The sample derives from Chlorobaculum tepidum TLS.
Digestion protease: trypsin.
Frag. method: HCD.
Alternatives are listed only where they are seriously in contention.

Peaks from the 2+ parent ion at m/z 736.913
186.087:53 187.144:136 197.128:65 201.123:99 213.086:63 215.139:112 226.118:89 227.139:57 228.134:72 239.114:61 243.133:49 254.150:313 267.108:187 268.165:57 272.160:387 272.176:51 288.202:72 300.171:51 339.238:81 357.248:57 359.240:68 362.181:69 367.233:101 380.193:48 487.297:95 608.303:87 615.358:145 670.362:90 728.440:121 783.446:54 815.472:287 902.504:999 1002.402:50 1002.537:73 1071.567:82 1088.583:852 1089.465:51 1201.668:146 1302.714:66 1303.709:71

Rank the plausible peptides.
VATLWSSLQQALR (99%)

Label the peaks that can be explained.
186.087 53 none
187.144 136 internal TL-CO
197.128 65 internal TL-H2O
201.123 99 internal SL
213.086 63 none
215.139 112 internal TL
226.118 89 none
227.139 57 none
228.134 72 none
239.114 61 none
243.133 49 none
254.150 313 b(3)-H2O
267.108 187 none
268.165 57 none
272.160 387 b(3)
272.176 51 internal LW-CO
288.202 72 y(2)
300.171 51 internal LW
339.238 81 none
357.248 57 none
359.240 68 y(3)
362.181 69 none
367.233 101 b(4)-H2O
380.193 48 none
487.297 95 y(4)
608.303 87 none
615.358 145 y(5)
670.362 90 none
728.440 121 y(6)
783.446 54 none
815.472 287 y(7)
902.504 999 y(8)
1002.402 50 none
1002.537 73 none
1071.567 82 none
1088.583 852 y(9)
1089.465 51 none
1201.668 146 y(10)
1302.714 66 y(11)
1303.709 71 y(11) iso1

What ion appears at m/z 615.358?
m/z 615.358 is y(5): the last 5 residues (QQALR), charge 1+.